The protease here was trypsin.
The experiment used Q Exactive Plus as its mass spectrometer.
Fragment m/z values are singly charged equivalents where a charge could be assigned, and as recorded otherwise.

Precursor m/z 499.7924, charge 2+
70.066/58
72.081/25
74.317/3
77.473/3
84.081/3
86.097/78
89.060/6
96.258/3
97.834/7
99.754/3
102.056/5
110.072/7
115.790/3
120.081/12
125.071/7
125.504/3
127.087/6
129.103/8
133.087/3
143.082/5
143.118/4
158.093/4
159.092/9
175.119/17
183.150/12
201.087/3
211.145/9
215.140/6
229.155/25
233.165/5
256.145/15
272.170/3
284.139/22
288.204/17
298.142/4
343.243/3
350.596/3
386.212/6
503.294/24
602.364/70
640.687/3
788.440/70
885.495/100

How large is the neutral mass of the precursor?
The value is 997.570 Da, the product of (m/z − 1.00728) and 2.

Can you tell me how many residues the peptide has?
Peptide length = 8 residues.

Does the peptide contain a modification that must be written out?
None to report.

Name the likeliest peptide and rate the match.
LPWVTNLR
Probability correct: 99%

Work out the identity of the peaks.
70.066 P immonium, 72.081 V immonium, 86.097 L/I immonium, 158.093 y1-NH3, 159.092 W immonium, 175.119 y1, 183.150 a2, 211.145 b2, 256.145 int PW-CO, 284.139 int PW, 288.204 y2, 386.212 y6-NH3++, 503.294 y4, 602.364 y5, 788.440 y6, 885.495 y7

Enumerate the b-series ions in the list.
b2.

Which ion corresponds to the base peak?
Assignment for m/z 885.495: y7, i.e. the last 7 residues (PWVTNLR), charge 1+.